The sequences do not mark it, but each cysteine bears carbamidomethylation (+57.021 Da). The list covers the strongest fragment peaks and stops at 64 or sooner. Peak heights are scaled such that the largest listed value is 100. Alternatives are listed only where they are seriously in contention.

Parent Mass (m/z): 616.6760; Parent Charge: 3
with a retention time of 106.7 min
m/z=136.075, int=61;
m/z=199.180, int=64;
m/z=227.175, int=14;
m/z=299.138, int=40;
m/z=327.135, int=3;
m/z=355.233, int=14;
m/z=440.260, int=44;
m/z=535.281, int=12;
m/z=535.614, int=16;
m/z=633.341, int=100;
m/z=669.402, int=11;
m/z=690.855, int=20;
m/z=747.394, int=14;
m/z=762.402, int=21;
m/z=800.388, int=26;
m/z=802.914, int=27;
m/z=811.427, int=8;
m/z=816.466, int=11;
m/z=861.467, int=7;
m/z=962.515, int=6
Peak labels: 633.341 (y(11)++); 199.180 (a(2)); 440.260 (y(4)); 802.914 (y(14)-NH3++); 690.855 (y(12)++); 747.394 (y(13)++); 227.175 (b(2)); 355.233 (b(3)); 669.402 (y(6)); 816.466 (y(7)); 811.427 (y(14)++)
Shortlist: {"LIQIDPSQHFTKPPAR": "45%", "LIQLDPSQHFTKPPAR": "45%"}
Precursor neutral mass: 1847.006 Da

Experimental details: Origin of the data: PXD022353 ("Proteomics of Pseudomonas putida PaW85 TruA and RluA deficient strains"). Organism(s): Pseudomonas putida KT2440. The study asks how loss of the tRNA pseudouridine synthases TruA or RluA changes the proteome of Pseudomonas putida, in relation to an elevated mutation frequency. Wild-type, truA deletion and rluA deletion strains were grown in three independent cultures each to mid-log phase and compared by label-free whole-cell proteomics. Conditions of this sample: strain: PaW85 (KT2440 isogenic); material: whole cells; genotype: truA deletion; medium: M9 glucose + casamino acids; time: mid-log phase. The digesting enzyme was trypsin. The data come from LTQ Orbitrap XL.